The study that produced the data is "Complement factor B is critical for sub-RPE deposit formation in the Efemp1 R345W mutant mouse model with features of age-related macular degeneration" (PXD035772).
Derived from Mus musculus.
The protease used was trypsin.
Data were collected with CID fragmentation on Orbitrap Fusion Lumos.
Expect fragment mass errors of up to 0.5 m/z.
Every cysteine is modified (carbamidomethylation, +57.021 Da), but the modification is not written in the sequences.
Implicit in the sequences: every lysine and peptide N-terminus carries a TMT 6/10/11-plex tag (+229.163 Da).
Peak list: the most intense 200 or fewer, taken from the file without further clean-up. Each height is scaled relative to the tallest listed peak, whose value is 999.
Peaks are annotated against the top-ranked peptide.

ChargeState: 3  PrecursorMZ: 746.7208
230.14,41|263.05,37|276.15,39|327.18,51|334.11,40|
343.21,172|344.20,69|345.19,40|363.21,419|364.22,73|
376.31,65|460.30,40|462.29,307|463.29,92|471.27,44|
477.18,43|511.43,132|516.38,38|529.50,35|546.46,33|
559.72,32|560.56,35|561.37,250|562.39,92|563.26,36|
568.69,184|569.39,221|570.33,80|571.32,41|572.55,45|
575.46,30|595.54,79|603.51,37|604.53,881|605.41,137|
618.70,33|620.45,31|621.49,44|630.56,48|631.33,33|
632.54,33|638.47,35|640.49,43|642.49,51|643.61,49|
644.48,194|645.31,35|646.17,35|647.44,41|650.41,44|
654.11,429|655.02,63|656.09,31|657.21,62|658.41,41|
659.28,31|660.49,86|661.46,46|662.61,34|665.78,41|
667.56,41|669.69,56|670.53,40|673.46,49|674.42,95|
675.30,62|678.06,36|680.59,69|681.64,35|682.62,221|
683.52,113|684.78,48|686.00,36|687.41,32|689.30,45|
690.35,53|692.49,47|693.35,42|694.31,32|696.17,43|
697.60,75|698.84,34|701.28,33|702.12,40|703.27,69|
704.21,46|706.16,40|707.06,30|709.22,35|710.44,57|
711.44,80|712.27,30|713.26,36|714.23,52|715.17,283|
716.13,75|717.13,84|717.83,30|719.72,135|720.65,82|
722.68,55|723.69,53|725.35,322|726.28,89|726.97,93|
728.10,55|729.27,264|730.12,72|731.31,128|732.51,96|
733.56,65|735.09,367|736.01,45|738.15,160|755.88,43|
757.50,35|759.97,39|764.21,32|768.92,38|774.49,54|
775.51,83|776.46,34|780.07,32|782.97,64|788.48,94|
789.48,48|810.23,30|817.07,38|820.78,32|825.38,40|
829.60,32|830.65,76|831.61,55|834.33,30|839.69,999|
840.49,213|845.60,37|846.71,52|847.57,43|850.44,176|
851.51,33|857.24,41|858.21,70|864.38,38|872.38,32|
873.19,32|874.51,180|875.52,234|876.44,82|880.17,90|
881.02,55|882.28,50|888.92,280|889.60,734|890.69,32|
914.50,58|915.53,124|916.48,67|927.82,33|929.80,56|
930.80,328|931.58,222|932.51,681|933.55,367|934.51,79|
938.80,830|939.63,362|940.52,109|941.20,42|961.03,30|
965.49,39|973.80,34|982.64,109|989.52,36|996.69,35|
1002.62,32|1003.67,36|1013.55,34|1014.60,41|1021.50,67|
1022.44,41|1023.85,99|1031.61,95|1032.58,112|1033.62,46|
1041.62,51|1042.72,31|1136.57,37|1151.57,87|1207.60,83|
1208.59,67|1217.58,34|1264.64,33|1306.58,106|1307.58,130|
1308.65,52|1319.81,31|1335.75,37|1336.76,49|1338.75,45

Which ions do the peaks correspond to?
y2 +TR 276.15 | y3 +S 363.21 | y4 +V 462.29 | y5 +V 561.37 | y6 +I 674.42 | y7 +N 788.48 | y8 +S 875.52 | y9 +G 932.51 | y10 +V 1031.61 | b2 +TE 460.30 | b4 +SI 660.49 | b5 +D 775.51 | b6 +V 874.51 | b7 +M[+15.9949] 1021.50 | b7++ 511.43 | b8 +D 1136.57 | b9 +A 1207.60 | b9++ 604.53 | b10 +V 1306.58 | b10++ 654.11 | b14++ 839.69 | b15++ +V 888.92 | b16++ +V 938.80 | b18++ +ST 1032.58 | y9-NH3 915.53 | b15-H2O++ 880.17 | b11++ or y13++ 682.62 | y3 isotope 364.22 | y4 isotope 463.29 | y5 isotope 562.39 | b4 isotope 661.46 | b5 isotope 776.46 | y7 isotope 789.48 | y8 isotope 876.44 | y9-NH3 isotope 916.48 | y9 isotope 933.55 | b7 isotope 1022.44 | b9 isotope 1208.59

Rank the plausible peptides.
TESIDVM[+15.9949]DAVGSNIVVSTR
Conf.: 0.99

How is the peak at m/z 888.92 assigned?
Ion: b15++. m/z: 888.92. Corresponds to the first 15 residues (TESIDVMDAVGSNIV), charge 2+.

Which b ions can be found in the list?
b2, b4, b5, b6, b7, b8, b9, b10, b14, b15, b16 and b18.

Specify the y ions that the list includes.
y2, y3, y4, y5, y6, y7, y8, y9 and y10.

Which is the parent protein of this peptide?
NADH-ubiquinone oxidoreductase 75 kDa subunit, mitochondrial (Ndufs1, Q91VD9), residues 248 to 266.